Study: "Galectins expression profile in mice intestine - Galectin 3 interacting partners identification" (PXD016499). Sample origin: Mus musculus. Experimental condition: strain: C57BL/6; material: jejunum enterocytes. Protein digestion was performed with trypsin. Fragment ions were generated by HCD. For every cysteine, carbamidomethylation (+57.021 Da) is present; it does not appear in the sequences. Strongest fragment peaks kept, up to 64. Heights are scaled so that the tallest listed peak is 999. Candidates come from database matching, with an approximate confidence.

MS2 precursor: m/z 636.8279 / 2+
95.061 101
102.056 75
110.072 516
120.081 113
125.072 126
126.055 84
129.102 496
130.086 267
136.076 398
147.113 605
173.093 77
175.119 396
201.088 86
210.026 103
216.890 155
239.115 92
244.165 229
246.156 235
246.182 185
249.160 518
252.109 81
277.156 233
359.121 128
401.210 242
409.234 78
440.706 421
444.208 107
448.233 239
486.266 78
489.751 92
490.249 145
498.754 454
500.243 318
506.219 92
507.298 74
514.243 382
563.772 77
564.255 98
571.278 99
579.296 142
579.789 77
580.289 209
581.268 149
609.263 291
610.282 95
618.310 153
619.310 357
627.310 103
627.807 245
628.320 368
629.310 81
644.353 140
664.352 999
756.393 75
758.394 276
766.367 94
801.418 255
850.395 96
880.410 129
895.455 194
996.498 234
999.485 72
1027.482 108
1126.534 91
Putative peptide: LYTHNHNFVK (confidence 99%)
Modified residues: none
Formula: C59H85N17O15
Precursor mass error: +0.1 ppm
Bonds covered: 9 of 9
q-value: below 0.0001
Protein: Dipeptidyl peptidase 1 (Ctsc, P97821)
Precursor neutral mass: 1271.641 Da
Stretches of unproven order: none
Annotation: 110.072 = immonium H; 120.081 = immonium F; 129.102 = y1-H2O+; 130.086 = y1-NH3+; 136.076 = immonium Y; 147.113 = y1+; 239.115 = internal-TH; 246.182 = y2+; 249.160 = a2+; 252.109 = internal-HN; 277.156 = b2+; 440.706 = b7++; 448.233 = y7++; 489.751 = y8-H2O++; 490.249 = y8-NH3++; 498.754 = y8++; 507.298 = y4+; 514.243 = b8++; 563.772 = b9++; 571.278 = y9-H2O++; 580.289 = y9++; 628.320 = prec-NH3++; 629.310 = b5+; 644.353 = y5+; 758.394 = y6+; 766.367 = b6+; 880.410 = b7+; 895.455 = y7+; 996.498 = y8+; 999.485 = a8+; 1027.482 = b8+; 1126.534 = b9+